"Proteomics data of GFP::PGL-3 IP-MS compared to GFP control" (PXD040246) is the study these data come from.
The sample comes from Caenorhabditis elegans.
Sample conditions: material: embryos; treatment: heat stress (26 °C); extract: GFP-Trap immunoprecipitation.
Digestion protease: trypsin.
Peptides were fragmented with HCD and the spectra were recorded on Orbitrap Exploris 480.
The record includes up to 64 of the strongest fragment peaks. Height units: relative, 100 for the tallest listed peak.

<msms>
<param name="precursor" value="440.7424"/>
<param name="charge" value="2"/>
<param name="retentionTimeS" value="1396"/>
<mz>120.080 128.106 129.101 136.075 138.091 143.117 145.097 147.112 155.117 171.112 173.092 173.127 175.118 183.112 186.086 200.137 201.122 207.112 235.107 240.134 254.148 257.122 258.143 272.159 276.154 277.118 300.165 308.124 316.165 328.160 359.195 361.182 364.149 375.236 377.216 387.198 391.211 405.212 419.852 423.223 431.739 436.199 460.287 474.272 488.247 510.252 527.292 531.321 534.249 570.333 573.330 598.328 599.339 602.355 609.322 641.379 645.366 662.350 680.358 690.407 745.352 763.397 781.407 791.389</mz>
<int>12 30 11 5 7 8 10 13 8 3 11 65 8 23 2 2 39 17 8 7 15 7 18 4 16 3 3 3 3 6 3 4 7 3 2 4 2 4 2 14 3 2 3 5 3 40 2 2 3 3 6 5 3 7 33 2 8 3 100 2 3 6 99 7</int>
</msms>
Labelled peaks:
  120.08 imm(F)
  129.10 y1-H2O
  143.12 int(AV-CO)
  145.10 int(TA-CO)
  147.11 y1
  171.11 int(AV)
  173.09 int(TA)
  173.13 a2
  183.11 b2-H2O
  201.12 b2
  207.11 int(SF-CO)
  235.11 int(SF)
  254.15 b3-H2O
  258.14 y2-H2O
  272.16 b3
  276.15 y2
  277.12 int(FE)
  364.15 int(SFE)
  391.21 y7²⁺
  405.21 y3-H2O
  423.22 y3
  431.74 prec-H2O²⁺
  510.25 y4
  609.32 y5
  662.35 y6-H2O
  680.36 y6
  763.40 y7-H2O
  781.41 y7
Likeliest peptide: VTAVSFEK
Conf.: 0.99
PTMs: none
Formula: C40H65N9O13
Monoisotopic mass: 879.4702 Da
Explained intensity: 77%
Backbone bonds with an ion: 7 of 7
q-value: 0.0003
Order not fixed by the main ion series: none